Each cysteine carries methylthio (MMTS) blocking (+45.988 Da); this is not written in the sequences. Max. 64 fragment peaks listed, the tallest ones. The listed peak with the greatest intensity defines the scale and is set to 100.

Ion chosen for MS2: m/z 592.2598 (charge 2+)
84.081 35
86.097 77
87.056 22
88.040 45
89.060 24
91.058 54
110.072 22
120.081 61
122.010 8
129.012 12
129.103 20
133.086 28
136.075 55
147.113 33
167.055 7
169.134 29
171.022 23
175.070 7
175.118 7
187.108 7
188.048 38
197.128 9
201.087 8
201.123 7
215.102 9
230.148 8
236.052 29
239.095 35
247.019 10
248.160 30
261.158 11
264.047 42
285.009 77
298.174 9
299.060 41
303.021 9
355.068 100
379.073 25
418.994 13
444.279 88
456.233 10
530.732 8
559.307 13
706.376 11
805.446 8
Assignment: NCDVFDPVTK (prob. 99%)
Monoisotopic mass: 1182.5049 Da
Error: +0.1 ppm
Intensity explained: 40%
From protein: Influenza virus NS1A-binding protein (IVNS1ABP, Q9Y6Y0)
Residues: 481-490
Precursor neutral mass: 1182.505 Da
Order taken from the database: N1-C2, P7-V8
What each peak is: y1 (147.113), y2 (248.160), y4 (444.279), y5 (559.307), y6 (706.376), y7 (805.446), b2 (264.047), b3 (379.073), y1-H2O (129.103), y2-H2O (230.148), b2-NH3 (247.019), a1 (87.056), a2 (236.052), int(PVT) (298.174), K-NH3 immonium (84.081), D immonium (88.040), F immonium (120.081)

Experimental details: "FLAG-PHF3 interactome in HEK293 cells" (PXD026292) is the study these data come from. Sample species: Homo sapiens. Recorded for this sample: strain: HEK293T; material: cells (anti-FLAG immunoprecipitate); treatment: empty vector control; time: 48 h after transfection; extract: glycine eluate, trypsin digest. Proteins were digested with trypsin. Fragment spectra were generated by HCD and measured on Q Exactive.